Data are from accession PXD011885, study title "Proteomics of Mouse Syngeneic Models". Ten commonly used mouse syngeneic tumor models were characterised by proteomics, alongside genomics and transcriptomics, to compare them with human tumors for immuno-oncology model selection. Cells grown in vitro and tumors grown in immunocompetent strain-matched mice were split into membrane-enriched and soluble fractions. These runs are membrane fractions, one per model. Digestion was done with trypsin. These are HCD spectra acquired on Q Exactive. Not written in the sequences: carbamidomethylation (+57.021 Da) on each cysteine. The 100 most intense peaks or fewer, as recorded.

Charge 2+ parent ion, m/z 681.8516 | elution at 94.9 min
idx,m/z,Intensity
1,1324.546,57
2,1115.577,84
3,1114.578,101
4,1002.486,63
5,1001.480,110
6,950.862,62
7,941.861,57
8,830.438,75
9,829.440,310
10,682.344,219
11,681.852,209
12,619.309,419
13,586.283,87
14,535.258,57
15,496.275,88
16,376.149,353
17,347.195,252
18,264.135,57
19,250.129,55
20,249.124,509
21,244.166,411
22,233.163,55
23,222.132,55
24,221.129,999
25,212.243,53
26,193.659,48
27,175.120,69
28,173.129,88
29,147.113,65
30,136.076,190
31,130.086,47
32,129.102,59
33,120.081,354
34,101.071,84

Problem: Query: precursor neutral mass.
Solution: Computed: 1361.689 Da. Method: (m/z − 1.00728) × 2.

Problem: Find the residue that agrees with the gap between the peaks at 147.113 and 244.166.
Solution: That is a gap of 97.053, so it matches proline (P) (residue mass 97.053).

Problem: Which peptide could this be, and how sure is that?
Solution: TFLGDPIPYDPK (near certain, 99%)

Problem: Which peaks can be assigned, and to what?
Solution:
imm(F): 120.081
y1-H2O: 129.102
y1-NH3: 130.086
imm(Y): 136.076
y1: 147.113
a2: 221.129
a2 13C: 222.132
y2: 244.166
b2: 249.124
b2 13C: 250.129
internal-PYD: 376.149
internal-PIPYD: 586.283
y5: 619.309
parent 2+: 681.852
y7: 829.440
y7 13C: 830.438
y10: 1114.578
y10 13C: 1115.577